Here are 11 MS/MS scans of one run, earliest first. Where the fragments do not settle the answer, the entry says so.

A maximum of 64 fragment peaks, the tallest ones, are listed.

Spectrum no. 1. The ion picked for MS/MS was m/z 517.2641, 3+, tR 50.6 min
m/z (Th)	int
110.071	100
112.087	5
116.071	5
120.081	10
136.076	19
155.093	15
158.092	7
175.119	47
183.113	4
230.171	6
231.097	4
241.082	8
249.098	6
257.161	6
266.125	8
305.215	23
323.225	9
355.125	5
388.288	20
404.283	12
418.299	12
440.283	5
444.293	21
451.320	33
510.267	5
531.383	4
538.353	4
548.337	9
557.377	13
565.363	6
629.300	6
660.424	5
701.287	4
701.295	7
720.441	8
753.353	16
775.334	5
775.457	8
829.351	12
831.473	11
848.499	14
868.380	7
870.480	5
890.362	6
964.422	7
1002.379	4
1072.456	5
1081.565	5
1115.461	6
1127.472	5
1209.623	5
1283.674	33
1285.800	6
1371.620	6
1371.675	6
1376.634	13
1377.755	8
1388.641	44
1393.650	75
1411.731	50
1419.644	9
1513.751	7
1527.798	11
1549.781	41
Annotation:
y1: 175.119
y4: 510.267
y6: 775.334
y7: 890.362
b1: 418.299
b2: 531.383
b3: 660.424
b4: 775.457
y1-NH3: 158.092
y8-NH3: 1002.379
y9-NH3: 1115.461
prec: 1549.781
immonium R-NH3: 112.087
immonium Y: 136.076
tag ion: 305.215
Ranked matches:
1. [TMTpro]-LIEDNEYTAR, carrying a sodium ion in place of a proton (+21.982 Da) at an undetermined site - 0.35

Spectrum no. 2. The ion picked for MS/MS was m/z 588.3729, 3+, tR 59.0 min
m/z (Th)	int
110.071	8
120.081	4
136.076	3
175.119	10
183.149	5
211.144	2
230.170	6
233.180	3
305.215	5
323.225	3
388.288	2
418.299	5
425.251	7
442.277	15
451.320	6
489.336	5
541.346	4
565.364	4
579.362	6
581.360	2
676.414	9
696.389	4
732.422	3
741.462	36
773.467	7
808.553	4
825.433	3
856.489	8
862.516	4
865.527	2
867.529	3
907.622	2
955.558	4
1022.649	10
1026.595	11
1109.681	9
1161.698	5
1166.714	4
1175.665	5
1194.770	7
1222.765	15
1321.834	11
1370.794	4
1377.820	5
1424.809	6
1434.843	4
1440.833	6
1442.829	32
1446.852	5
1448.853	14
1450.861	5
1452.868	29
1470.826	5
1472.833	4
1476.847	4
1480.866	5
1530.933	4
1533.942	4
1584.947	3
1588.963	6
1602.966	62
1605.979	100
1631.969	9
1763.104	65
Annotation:
y1: 175.119
y4: 442.277
y5: 541.346
y7: 741.462
y8: 856.489
y9: 955.558
y10: 1026.595
b2: 808.553
b3: 907.622
b4: 1022.649
b5: 1109.681
b6: 1222.765
b7: 1321.834
y4-NH3: 425.251
a6: 1194.770
prec: 1763.104
tag ion: 305.215
Ranked matches:
1. [TMTpro]-K[TMTpro]AVDSLVPIGR - 0.99

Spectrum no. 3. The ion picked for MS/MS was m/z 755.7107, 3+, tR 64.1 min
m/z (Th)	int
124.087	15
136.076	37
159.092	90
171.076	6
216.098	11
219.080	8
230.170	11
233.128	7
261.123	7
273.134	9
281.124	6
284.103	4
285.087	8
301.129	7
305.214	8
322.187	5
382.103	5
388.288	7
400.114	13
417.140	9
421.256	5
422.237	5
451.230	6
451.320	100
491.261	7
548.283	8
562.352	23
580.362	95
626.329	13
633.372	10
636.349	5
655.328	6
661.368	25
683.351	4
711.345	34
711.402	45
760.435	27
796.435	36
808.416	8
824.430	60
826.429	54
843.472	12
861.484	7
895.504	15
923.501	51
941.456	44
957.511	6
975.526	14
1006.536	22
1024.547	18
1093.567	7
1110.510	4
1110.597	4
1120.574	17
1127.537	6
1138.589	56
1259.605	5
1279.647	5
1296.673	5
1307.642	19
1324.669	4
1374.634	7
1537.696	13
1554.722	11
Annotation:
y1: 451.320
y2: 580.362
y3: 711.402
y4: 826.429
y5: 941.456
y6: 1127.537
b2: 261.123
b8: 923.501
b9: 1024.547
b10: 1138.589
b11: 1324.669
b13: 1554.722
y2-H2O: 562.352
y4-H2O: 808.416
y6-NH3: 1110.510
b9-H2O: 1006.536
b10-H2O: 1120.574
b11-NH3: 1307.642
b12-H2O++: 711.345
b13-NH3: 1537.696
a2: 233.128
a8: 895.504
a10: 1110.597
a11: 1296.673
internal TN: 216.098
internal NW-CO: 273.134
internal NW: 301.129
internal WDD: 417.140
internal HGII: 421.256
immonium Y: 136.076
immonium W: 159.092
tag ion: 305.214
Ranked matches:
1. YPIEHGIITNWDDMEK[TMTpro] - 0.99

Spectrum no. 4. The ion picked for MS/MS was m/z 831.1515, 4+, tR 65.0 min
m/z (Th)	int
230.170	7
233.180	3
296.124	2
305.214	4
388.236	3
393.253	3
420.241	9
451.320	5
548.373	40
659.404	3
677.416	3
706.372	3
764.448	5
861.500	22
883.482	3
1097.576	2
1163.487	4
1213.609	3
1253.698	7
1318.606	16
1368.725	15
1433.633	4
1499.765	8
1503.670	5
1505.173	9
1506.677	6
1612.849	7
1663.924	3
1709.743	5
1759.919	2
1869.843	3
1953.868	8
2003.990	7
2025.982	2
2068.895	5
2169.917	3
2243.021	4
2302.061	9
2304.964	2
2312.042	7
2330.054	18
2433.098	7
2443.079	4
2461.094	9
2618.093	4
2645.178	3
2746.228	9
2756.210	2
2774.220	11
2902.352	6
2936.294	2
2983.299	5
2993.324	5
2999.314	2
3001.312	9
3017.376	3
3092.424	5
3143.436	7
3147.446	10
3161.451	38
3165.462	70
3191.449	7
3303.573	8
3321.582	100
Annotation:
y1: 451.320
y2: 548.373
y3: 677.416
y4: 764.448
y5: 861.500
y10: 1433.633
y12: 1709.743
y14: 1953.868
y15: 2068.895
y20: 2902.352
b1: 420.241
b4: 706.372
b6: 1253.698
b7: 1368.725
b8: 1499.765
b9: 1612.849
b10: 1759.919
b12: 2025.982
b14: 2243.021
b15: 2330.054
b16: 2461.094
b18: 2645.178
b19: 2774.220
y3-H2O: 659.404
b15-H2O: 2312.042
b16-H2O: 2443.079
b19-H2O: 2756.210
a15: 2302.061
a16: 2433.098
a19: 2746.228
prec: 3321.582
tag ion: 305.214
Ranked matches:
1. [TMTpro]-DSAQK[TMTpro]DDMIFEDC[Carbamidomethyl]GSMPSEPK[TMTpro] with a sodium ion in place of a proton (+21.982 Da) (unlocalised) - 0.90
Source protein: Sodium/potassium-transporting ATPase subunit beta-1 (Atp1b1, P07340); Location: 114-134; Protein's organism: Rattus norvegicus

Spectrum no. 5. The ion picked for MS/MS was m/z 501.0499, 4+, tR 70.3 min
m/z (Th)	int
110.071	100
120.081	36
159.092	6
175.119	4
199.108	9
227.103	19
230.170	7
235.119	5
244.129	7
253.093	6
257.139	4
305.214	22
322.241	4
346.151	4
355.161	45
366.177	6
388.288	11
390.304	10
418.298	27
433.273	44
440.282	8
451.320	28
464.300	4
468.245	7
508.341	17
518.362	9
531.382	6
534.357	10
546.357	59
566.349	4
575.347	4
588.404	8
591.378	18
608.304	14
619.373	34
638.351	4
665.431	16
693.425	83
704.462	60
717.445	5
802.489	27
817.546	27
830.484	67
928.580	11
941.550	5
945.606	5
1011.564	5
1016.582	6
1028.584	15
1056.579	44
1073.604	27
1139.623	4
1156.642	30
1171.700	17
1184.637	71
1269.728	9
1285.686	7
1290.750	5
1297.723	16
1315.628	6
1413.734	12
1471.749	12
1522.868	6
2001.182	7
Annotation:
y1: 451.320
y2: 508.341
y3: 591.378
y4: 704.462
y5: 817.546
y6: 945.606
y8: 1171.700
b1: 433.273
b2: 546.357
b3: 693.425
b4: 830.484
b6: 1056.579
b7: 1184.637
b8: 1297.723
y6-NH3: 928.580
y6-H2O++: 464.300
y9-H2O: 1290.750
a2: 518.362
a3: 665.431
a4: 802.489
a6: 1028.584
a7: 1156.642
a8: 1269.728
prec: 2001.182
internal PE-CO: 199.108
internal PE: 227.103
internal HP: 235.119
internal PEQ: 355.161
internal PEQL: 468.245
immonium H: 110.071
immonium F: 120.081
tag ion: 305.214
Ranked matches:
1. [TMTpro]-QLFHPEQLIT[Dehydrated]GK[TMTpro] - 0.90

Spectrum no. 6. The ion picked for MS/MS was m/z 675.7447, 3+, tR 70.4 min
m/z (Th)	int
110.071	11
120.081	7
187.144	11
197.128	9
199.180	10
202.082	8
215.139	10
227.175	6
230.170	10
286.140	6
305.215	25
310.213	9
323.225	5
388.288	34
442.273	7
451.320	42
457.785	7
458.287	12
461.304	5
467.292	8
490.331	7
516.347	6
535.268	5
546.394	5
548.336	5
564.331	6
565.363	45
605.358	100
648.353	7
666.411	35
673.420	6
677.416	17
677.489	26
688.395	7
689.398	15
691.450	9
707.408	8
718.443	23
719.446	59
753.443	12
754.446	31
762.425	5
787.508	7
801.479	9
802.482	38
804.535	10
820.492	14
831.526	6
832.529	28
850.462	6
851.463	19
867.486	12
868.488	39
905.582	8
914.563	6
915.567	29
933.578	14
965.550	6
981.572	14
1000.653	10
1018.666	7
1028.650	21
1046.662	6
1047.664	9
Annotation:
y1: 451.320
y2: 565.363
y3: 666.411
y4: 753.443
y5: 867.486
b2: 490.331
b3: 605.358
b4: 718.443
b5: 831.526
y2-NH3: 548.336
y5-NH3: 850.462
b6-H2O: 914.563
b6-H2O++: 457.785
internal GDI: 286.140
tag ion: 305.215
Ranked matches:
1. K[TMTpro]GDILTLLNSTNK[TMTpro] - 0.85
2. [TMTpro]-KGDILTLLNSTNK[TMTpro] - 0.15
Positional isomers that this scan does not fully resolve.

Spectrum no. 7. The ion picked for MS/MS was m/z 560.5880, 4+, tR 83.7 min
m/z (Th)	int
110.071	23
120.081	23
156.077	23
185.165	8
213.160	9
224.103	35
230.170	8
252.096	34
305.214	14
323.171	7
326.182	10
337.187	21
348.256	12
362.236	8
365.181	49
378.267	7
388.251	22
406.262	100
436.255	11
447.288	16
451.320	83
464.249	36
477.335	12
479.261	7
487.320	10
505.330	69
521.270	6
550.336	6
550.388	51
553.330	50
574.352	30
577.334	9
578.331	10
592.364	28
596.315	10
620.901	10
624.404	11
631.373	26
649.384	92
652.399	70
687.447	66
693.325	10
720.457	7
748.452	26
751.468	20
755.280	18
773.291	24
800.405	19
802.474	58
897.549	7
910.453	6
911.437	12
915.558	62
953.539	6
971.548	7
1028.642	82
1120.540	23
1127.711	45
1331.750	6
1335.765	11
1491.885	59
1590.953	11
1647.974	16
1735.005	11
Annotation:
y1: 451.320
y2: 550.388
y3: 687.447
y4: 802.474
y5: 915.558
y6: 1028.642
y7: 1127.711
y8++: 620.901
y11: 1491.885
y12: 1590.953
y13: 1647.974
y14: 1735.005
b1: 406.262
b2: 505.330
b3: 592.364
b4: 649.384
b5: 748.452
y5-H2O: 897.549
b2-H2O: 487.320
b3-H2O: 574.352
b4-H2O: 631.373
a1: 378.267
a2: 477.335
a5: 720.457
internal LV-CO: 185.165
internal LV: 213.160
internal N[Ammonia-loss]GP: 252.096
internal N[Ammonia-loss]GPL: 365.181
internal ILDH: 479.261
immonium H: 110.071
tag ion: 305.214
Ranked matches:
1. [TMTpro]-TVSGVN[Ammonia-loss]GPLVILDHVK[TMTpro] - 0.70

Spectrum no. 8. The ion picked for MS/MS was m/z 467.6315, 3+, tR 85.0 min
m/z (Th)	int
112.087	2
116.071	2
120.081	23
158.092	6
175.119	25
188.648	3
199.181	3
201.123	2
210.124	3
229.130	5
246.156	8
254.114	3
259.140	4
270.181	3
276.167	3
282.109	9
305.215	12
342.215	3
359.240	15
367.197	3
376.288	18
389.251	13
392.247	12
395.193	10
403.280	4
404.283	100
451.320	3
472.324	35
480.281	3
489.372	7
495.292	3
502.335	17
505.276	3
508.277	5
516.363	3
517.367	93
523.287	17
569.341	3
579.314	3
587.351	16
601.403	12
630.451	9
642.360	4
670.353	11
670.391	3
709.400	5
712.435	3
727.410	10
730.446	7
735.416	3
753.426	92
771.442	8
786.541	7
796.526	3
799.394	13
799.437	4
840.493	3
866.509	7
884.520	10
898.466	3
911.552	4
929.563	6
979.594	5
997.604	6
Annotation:
y1: 175.119
y2: 246.156
y3: 359.240
y4: 472.324
y5: 587.351
y6: 670.391
y7: 771.442
y8: 884.520
y9: 997.604
b1: 404.283
b2: 517.367
b3: 630.451
b6: 929.563
y1-NH3: 158.092
y2-NH3: 229.130
y3-NH3: 342.215
y5-H2O: 569.341
y7-H2O: 753.426
y8-H2O: 866.509
y9-H2O: 979.594
b5-H2O: 796.526
b6-H2O: 911.552
a1: 376.288
a2: 489.372
immonium R-NH3: 112.087
tag ion: 305.215
Ranked matches:
1. [TMTpro]-VLITT[Dehydrated]DLLAR - 0.60
2. [TMTpro]-VLIT[Dehydrated]TDLLAR - 0.25
Positional isomers that this scan does not fully resolve.

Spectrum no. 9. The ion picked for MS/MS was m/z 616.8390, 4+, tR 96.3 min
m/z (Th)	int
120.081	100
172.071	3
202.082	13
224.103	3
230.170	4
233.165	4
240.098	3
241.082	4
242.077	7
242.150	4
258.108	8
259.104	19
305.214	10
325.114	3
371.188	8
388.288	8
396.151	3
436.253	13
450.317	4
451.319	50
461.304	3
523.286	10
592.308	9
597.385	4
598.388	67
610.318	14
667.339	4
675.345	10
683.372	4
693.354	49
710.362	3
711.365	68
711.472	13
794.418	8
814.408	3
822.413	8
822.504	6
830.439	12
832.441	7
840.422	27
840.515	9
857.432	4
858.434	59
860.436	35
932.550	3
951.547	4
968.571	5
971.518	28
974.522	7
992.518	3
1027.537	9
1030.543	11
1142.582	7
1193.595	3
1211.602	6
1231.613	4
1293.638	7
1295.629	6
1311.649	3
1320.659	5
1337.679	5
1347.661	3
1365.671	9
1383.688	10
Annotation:
y1: 451.319
y2: 598.388
y3: 711.472
y4: 840.515
y5: 968.571
b1: 436.253
b2: 523.286
b3: 610.318
b4: 711.365
b5: 858.434
b6: 971.518
b8: 1142.582
b9: 1211.602
b11: 1383.688
y4-H2O: 822.504
y5-NH3: 951.547
b3-H2O: 592.308
b4-H2O: 693.354
b5-H2O: 840.422
b9-H2O: 1193.595
b10-NH3: 1295.629
b11-H2O: 1365.671
a4: 683.372
a5: 830.439
internal GN: 172.071
internal QE-H2O: 240.098
internal IQ: 242.150
internal QE: 258.108
immonium F: 120.081
tag ion: 305.214
Ranked matches:
1. [TMTpro]-MSSTFIGNS[Dehydrated]TAIQELFK[TMTpro] - 0.70
2. [TMTpro]-MSSTFIGNST[Dehydrated]AIQELFK[TMTpro] - 0.15
Positional isomers that this scan does not fully resolve.

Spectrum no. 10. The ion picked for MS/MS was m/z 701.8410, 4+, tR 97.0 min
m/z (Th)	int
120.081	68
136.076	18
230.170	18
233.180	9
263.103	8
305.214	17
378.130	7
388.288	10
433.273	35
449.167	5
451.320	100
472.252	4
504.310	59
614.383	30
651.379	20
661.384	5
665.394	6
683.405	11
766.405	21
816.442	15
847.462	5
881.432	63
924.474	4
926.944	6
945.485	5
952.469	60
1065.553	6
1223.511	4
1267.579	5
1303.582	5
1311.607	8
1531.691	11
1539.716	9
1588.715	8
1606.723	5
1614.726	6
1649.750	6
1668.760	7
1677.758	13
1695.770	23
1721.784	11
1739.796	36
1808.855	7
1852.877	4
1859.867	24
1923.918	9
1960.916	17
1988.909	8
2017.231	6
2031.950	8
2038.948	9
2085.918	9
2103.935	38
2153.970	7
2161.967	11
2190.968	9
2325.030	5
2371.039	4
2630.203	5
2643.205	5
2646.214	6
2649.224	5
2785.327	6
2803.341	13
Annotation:
y1: 451.320
y2: 614.383
y4: 816.442
y5: 945.485
y10: 1539.716
y11: 1668.760
y12: 1739.796
y13: 1852.877
y13++: 926.944
y14: 1923.918
y15: 2038.948
y16: 2153.970
b1: 433.273
b2: 504.310
b3: 651.379
b4: 766.405
b5: 881.432
b6: 952.469
b7: 1065.553
b11: 1531.691
b14: 1859.867
b15: 1988.909
b16: 2103.935
b17: 2190.968
y3-H2O: 683.405
y12-H2O: 1721.784
b12-H2O: 1614.726
b16-H2O: 2085.918
a6: 924.474
a15: 1960.916
internal FD: 263.103
internal FDD: 378.130
internal AFDD: 449.167
immonium F: 120.081
immonium Y: 136.076
tag ion: 305.214
Ranked matches:
1. [TMTpro]-QAFDDAIAELDTLNEDSYK[TMTpro] and a calcium ion in place of two protons (+37.947 Da), position not fixed by the fragments - 0.90
Source protein: 14-3-3 protein eta (Ywhah, P68511); Location: 199-217; Protein's organism: Rattus norvegicus

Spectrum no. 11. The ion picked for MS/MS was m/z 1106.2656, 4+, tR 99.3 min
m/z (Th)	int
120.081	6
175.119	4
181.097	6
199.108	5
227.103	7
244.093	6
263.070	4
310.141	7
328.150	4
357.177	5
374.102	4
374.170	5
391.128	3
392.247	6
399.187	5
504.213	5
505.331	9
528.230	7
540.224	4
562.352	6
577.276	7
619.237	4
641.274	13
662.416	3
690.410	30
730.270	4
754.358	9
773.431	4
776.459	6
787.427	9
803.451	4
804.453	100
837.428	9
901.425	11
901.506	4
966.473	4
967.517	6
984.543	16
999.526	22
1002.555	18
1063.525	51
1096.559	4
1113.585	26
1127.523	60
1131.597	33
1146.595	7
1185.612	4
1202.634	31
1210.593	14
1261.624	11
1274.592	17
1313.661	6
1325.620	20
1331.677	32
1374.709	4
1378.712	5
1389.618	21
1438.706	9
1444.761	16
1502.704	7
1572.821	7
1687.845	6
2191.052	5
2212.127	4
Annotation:
y1: 175.119
y4: 540.224
y5: 641.274
y6: 754.358
y7: 901.425
y9: 1127.523
y10: 1274.592
y11: 1389.618
y12: 1502.704
b1: 392.247
b2: 505.331
b3: 562.352
b4: 690.410
b5: 804.453
b6: 901.506
b7: 1002.555
b8: 1131.597
b9: 1202.634
b10: 1331.677
b11: 1444.761
b12: 1572.821
b13: 1687.845
b17: 2191.052
b5-NH3: 787.427
b7-H2O: 984.543
b8-H2O: 1113.585
b9-NH3: 1185.612
b10-H2O: 1313.661
a4: 662.416
a5: 776.459
internal PT-H2O: 181.097
internal PT: 199.108
internal PE: 227.103
internal QD: 244.093
internal DM[Oxidation]: 263.070
internal PTE-H2O: 310.141
internal PTE: 328.150
internal LQD: 357.177
internal FPE: 374.170
internal QDM[Oxidation]: 391.128
internal PTEA: 399.187
internal LQDM[Oxidation]: 504.213
internal PTEAE: 528.230
immonium F: 120.081
Ranked matches:
1. [TMTpro]-SLGQNPTEAELQDM[Oxidation]INEVDADGNGTIDFPEFLTMM[Dioxidation]AR - 0.60
2. [TMTpro]-SLGQNPTEAELQDM[Oxidation]INEVDADGNGTIDFPEFLTM[Dioxidation]MAR - 0.30
Positional isomers that this scan does not fully resolve.

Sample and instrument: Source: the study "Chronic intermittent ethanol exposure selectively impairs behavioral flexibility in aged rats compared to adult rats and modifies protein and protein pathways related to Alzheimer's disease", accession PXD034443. Organism of origin: Rattus norvegicus. Sample details: material: hippocampus; time: young adult (8 weeks old at start); tmt mix: ethanol gavage and water gavage rats; fraction: 15. Cleavage enzyme: trypsin. Acquisition instrument: Q Exactive HF.